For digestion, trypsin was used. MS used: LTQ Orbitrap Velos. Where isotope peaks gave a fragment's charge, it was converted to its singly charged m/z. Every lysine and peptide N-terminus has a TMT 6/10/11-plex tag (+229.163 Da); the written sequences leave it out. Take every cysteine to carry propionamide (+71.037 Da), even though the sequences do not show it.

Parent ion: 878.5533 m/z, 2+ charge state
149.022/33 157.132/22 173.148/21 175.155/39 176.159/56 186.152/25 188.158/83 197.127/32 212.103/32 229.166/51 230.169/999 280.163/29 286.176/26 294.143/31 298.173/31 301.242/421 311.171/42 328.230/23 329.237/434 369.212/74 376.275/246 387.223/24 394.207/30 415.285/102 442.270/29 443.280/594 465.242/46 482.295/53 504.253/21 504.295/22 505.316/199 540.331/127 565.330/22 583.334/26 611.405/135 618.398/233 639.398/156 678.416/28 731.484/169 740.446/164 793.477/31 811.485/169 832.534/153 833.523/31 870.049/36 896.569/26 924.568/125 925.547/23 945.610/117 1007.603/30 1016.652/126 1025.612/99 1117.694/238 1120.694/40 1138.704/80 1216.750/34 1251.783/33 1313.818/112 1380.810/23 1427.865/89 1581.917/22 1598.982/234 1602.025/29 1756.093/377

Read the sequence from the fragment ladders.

In neutral form, the 2+ precursor at m/z 878.5533 has a mass of 1755.092 Da.

Beginning at water plus a proton (19.018), read the y ions from the C-terminus:
y1 376.275: +357.257 = K(+229.16)
y2 505.316: +129.041 = E
y3 618.398: +113.082 = L/I
y4 731.484: +113.086 = L/I
y5 832.534: +101.050 = T
y6 945.610: +113.076 = L/I
y7 1016.652: +71.042 = A
y8 1117.694: +101.042 = T
y10 1313.818: +196.124 = tentatively P + V, order unknown
y11 1427.865: +114.047 = N
From the final y ion to the whole peptide (MH+): 328.23 = V with the terminal +229.16

b-ion series, N-terminus onward, starting at 1.007 (a proton):
b1 329.237: +328.230 = V with the terminal +229.16
b2 443.280: +114.043 = N
b3 540.331: +97.051 = P
b4 639.398: +99.067 = V
b5 740.446: +101.048 = T
b6 811.485: +71.039 = A
b7 924.568: +113.083 = L/I
b8 1025.612: +101.044 = T
b9 1138.704: +113.092 = L/I
b10 1251.783: +113.079 = L/I
b11 1380.810: +129.027 = E
The last b ion falls 357.28 short of MH+ minus water, which corresponds to K(+229.16)

Matched to VNPVTALTLLEK, 1755.091 Da calc. Note that the steps do not separate L from I.

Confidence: confident, 99%
Fragment annotation: y1 +K = 376.275, y2 +E = 505.316, y3 +L = 618.398, y4 +L = 731.484, y5 +T = 832.534, y6 +L = 945.610, y7 +A = 1016.652, y8 +T = 1117.694, y10 +PV = 1313.818, y11 +N = 1427.865, b1 +V = 329.237, b2 +N = 443.280, b3 +P = 540.331, b4 +V = 639.398, b5 +T = 740.446, b6 +A = 811.485, b7 +L = 924.568, b8 +T = 1025.612, b9 +L = 1138.704, b10 +L = 1251.783, b11 +E = 1380.810, b6-H2O = 793.477, b8-H2O = 1007.603, b9-H2O = 1120.694, a1 = 301.242, a2 = 415.285, a4 = 611.405, a7 = 896.569, prec = 1756.093, PV internal = 197.127, NP internal = 212.103, PVT-H2O internal = 280.163, TAL internal = 286.176, PVT internal = 298.173, NPV internal = 311.171, PVTA internal = 369.212, TALT internal = 387.223, PVTAL internal = 482.295, tag ion = 230.169